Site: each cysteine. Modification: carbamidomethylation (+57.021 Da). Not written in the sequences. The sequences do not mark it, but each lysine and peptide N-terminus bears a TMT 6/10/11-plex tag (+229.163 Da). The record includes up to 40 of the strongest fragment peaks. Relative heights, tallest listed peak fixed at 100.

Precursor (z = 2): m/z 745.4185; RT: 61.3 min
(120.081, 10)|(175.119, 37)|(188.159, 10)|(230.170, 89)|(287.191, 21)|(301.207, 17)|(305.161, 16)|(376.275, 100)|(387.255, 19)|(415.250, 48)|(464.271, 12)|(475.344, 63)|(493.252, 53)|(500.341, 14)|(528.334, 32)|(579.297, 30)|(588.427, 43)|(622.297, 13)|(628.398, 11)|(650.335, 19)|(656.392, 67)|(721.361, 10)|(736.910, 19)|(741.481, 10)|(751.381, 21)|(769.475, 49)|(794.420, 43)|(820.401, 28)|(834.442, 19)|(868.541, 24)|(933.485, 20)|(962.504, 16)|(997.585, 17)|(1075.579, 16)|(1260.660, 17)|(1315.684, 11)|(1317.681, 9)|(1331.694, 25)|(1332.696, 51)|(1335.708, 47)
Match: GQLQLVEGNFR [almost certain, 99%]
PTMs: only the fixed ones
Calculated mass: 1488.8252 Da
Mass error: -1.8 ppm
Backbone bonds with an ion: 8 of 10
Neutral mass: 1488.822 Da
Order not shown by the fragments: G8-F10
What each peak is: 120.081 (Imm-F), 175.119 (y1+), 230.170 (whole tag), 287.191 (b1+), 305.161 (y2-NH3+), 387.255 (a2+), 415.250 (b2+), 493.252 (y4+), 500.341 (a3+), 528.334 (b3+), 622.297 (y5+), 628.398 (a4+), 656.392 (b4+), 721.361 (y6+), 736.910 (prec-NH3++), 741.481 (a5+), 769.475 (b5+), 834.442 (y7+), 868.541 (b6+), 962.504 (y8+), 997.585 (b7+), 1075.579 (y9+)

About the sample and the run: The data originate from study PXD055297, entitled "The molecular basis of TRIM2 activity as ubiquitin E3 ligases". The study's record names Homo sapiens and Mus musculus. Conditions of this sample: method: TMT isobaric labelling, high pH reversed-phase fractionation, nanoLC-MS/MS DDA; fraction: fraction 11. Protein digestion was performed with trypsin. The data were collected using HCD fragmentation.